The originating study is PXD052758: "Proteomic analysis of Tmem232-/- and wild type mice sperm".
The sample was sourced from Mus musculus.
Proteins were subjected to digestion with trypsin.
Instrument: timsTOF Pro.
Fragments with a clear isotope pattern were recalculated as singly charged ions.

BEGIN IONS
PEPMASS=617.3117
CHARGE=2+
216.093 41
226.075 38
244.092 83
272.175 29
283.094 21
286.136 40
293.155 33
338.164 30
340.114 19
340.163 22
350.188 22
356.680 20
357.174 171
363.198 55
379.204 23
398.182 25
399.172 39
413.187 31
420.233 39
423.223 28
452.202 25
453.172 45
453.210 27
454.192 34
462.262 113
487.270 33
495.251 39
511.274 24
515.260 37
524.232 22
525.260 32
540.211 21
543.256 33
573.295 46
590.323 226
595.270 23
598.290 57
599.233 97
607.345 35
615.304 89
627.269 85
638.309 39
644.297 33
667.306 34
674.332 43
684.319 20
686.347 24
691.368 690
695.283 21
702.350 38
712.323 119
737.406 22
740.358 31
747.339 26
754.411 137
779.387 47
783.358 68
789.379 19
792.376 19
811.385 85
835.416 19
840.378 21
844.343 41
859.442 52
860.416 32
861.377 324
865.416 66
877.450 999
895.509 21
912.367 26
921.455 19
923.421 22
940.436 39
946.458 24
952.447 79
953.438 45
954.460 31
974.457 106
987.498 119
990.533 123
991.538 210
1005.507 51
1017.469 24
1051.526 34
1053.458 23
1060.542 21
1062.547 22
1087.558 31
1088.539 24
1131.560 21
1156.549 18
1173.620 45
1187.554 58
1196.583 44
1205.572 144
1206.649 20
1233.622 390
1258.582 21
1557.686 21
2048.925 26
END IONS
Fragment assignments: y3 = 363.198, y4 = 462.262, y5 = 590.323, y6 = 691.368, y7 = 877.450, y8 = 990.533, b2 = 244.092, b3 = 357.174, b4 = 543.256, b5 = 644.297, y5-NH3 = 573.295, y7-H2O = 859.442, y7-NH3 = 860.416, b5-NH3 = 627.269, b8-H2O = 940.436, a4 = 515.260, prec = 1233.622
Sequences that fit:
1. NEIWTQVSTR (99%)
Elemental formula: C53H84N16O18; Theoretical neutral mass: 1232.6149 Da; Mass error: -4.9 ppm; Share of listed intensity explained: 46%; Bond coverage: 6 of 9; Taxon: Mus musculus; Order taken from the database: N1-E2, S8-R10